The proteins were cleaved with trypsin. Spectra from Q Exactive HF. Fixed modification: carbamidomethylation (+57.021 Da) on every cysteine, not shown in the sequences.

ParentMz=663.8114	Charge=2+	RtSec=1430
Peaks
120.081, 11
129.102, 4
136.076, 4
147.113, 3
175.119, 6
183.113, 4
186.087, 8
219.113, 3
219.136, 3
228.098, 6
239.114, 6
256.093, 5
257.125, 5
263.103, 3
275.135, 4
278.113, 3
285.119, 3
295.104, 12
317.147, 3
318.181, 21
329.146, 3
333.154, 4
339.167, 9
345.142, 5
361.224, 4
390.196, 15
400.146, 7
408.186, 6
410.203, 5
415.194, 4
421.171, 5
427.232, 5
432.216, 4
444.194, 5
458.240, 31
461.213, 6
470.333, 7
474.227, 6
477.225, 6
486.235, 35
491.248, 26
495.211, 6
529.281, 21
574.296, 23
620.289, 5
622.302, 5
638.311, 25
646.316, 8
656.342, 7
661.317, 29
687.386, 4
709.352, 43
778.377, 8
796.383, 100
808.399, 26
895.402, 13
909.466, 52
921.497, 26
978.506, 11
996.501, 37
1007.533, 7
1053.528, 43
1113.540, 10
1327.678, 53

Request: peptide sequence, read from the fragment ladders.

Since the precursor at m/z 663.8114 has charge 2+, its neutral mass is 1325.608 Da.

y ions in order from the C-terminus, measured from water plus a proton (19.018):
y1 147.113: +128.095 = K
y3 390.196: +243.083 = a gap consistent with D + Q, or E + N, or G + W
y4 491.248: +101.052 = T
y5 638.311: +147.063 = F
y6 709.352: +71.041 = A
y7 796.383: +87.031 = S
y8 909.466: +113.083 = L/I
y9 996.501: +87.035 = S
y10 1053.528: +57.027 = G
MH+ - last y ion: 273.09 = an unassigned stretch

These steps get as far as [273.09]GSLSAFT[243.083]K, leaving the gaps open. I and L are not distinguished.

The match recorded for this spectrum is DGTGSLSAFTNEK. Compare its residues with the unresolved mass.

Gap 273.09 -> DGT (273.096)
Gap 243.083 -> NE (243.086)
The peptide's calculated mass is 1325.610 Da.

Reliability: 0.99
Fragment assignments: 120.08 = imm(F) | 129.10 = y1-H2O+ | 147.11 = y1+ | 219.11 = int(AF) | 256.09 = b3-H2O+ | 345.14 = int(TNE) | 390.20 = y3+ | 400.15 = b5-H2O+ | 491.25 = y4+ | 638.31 = y5+ | 709.35 = y6+ | 778.38 = y7-H2O+ | 796.38 = y7+ | 909.47 = y8+ | 996.50 = y9+ | 1053.53 = y10+